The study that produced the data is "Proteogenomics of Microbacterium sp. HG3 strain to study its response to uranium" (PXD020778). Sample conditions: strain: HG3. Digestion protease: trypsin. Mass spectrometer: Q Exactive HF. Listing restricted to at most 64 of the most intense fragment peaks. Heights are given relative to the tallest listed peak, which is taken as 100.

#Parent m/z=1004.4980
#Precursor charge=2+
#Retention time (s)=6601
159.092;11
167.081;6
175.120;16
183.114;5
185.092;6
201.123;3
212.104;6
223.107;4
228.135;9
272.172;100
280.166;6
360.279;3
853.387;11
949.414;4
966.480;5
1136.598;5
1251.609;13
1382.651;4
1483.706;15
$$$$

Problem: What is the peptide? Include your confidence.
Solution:
* LNPSITMDGLLATMYDPR (almost certain)

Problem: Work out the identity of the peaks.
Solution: 272.17 = y2, 175.12 = y1, 1483.71 = y13, 1251.61 = y11, 853.39 = y7, 228.14 = b2, 185.09 = int. PS, 212.10 = int. NP, 167.08 = int. PS-H2O, 1136.60 = y10, 966.48 = y8, 183.11 = int. SI-H2O, 1382.65 = y12, 201.12 = int. SI

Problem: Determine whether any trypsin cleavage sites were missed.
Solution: There are none.